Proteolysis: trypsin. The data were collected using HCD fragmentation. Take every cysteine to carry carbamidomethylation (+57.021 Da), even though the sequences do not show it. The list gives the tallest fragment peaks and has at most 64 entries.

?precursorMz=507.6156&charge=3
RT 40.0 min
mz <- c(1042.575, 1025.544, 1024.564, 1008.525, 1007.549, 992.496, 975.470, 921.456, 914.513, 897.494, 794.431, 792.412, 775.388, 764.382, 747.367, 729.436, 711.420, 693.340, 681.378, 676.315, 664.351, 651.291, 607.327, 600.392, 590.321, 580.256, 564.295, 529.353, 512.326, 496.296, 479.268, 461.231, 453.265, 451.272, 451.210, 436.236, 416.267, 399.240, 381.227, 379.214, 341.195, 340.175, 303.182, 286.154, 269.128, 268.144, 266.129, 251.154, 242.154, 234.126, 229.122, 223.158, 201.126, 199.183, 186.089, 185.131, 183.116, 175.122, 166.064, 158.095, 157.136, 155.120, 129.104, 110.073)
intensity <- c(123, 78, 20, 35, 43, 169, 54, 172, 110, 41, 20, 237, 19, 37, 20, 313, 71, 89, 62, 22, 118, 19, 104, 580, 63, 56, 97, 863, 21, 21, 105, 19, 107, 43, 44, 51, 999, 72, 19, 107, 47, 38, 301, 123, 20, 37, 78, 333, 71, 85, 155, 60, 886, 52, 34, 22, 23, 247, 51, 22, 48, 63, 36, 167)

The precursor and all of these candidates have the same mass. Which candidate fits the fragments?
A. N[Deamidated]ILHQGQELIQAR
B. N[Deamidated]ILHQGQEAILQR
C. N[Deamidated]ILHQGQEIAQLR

N[Deamidated]ILHQGQEAILQR, labeled B.

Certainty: confident, 99%
Peak assignments: y3 416.267, a2 201.126, y4 529.353, y5 600.392, internal-LH 251.154, y6 729.436, y2 303.182, y1 175.122, b7 792.412, b8 921.456, b9 992.496, immonium H 110.073, b2 229.122, y2-NH3 286.154, y9 1042.575, b6 664.351, y8 914.513, internal-LHQ 379.214, b4 479.268, b5 607.327, internal-HQ 266.129, y9-NH3 1025.544, y3-NH3 399.240, internal-LQ 242.154, y6-H2O 711.420, y10²⁺ 590.321, internal-LH-CO 223.158, b9-NH3 975.470, internal-LHQG 436.236, internal-AI-CO 157.136, internal-HQGQ 451.210, a4 451.272, y8-NH3 897.494, internal-QG 186.089, internal-AI 185.131, y1-NH3 158.095, y4-NH3 512.326, y9-H2O 1024.564, b8²⁺ 461.231, b7-NH3 775.388